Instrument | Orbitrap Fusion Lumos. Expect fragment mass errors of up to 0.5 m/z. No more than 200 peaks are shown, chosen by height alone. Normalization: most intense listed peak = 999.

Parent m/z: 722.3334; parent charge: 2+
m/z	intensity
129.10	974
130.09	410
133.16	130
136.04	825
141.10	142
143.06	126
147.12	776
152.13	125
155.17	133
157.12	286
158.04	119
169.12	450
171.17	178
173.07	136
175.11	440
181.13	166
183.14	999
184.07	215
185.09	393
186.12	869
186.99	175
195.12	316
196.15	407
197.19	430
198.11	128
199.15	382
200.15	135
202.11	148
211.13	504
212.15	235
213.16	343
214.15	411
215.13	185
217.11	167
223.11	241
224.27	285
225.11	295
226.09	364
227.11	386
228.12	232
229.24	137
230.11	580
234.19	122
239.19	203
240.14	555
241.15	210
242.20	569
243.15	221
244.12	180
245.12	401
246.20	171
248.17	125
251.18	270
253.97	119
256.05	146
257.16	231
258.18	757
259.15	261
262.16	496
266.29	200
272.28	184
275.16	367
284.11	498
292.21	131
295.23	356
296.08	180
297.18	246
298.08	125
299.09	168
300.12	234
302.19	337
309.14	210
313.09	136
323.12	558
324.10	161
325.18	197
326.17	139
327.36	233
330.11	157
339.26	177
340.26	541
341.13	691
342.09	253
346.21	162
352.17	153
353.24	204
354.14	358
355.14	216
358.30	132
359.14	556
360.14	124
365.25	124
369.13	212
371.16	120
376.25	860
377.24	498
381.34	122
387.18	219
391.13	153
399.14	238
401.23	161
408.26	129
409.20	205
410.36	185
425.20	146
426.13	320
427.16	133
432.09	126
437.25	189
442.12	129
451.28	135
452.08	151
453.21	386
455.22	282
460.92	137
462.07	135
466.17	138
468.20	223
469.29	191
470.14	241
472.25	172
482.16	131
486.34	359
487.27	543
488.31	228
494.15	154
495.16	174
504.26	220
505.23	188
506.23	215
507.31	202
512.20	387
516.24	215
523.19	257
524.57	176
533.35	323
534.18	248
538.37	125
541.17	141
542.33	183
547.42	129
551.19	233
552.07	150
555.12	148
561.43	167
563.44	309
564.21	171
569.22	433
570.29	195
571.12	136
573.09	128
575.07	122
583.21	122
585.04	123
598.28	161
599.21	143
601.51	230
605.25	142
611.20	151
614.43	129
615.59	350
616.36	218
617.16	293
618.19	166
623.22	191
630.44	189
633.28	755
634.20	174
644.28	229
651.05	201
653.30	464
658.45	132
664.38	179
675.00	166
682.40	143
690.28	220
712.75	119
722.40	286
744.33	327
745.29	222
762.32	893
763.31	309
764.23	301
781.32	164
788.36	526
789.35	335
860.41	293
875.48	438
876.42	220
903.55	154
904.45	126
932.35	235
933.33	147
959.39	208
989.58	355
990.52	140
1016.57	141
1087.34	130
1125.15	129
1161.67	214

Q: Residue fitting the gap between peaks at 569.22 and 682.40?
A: Spacing 113.18 -> leucine or isoleucine (L/I), residue mass 113.08.

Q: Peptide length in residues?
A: Length: 13 residues.

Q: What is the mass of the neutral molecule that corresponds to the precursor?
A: Neutral mass: 1442.652 Da; formula: (m/z − 1.00728) × 2.

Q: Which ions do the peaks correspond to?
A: y1 +K at 147.12, y2 +Q at 275.16, y3 +T at 376.25, y4 +Q at 504.26, y5 +E at 633.28, y6 +E at 762.32, y7 +L at 875.48, y9 +GG at 989.58, b2 +[Ammonia-loss]-QV at 211.13, b3 +E at 340.26, b4 +D at 455.22, b5 +G at 512.20, b6 +G at 569.22, b7 +L at 682.40, y1-18 at 129.10, y2-18 at 257.16, b3-17 at 323.12, b5-17 at 495.16, b6-18 at 551.19, a2 at 183.14, b6 iso1 at 570.29, y5 iso1 at 634.20, y6 iso1 at 763.31, y7 iso1 at 876.42, y9 iso1 at 990.52

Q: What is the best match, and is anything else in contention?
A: [Ammonia-loss]-QVEDGGLEEQTQK (prob. 0.99)

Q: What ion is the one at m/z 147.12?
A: The peak at m/z 147.12 is assigned to y1, which represents the last residue (K), charge 1+.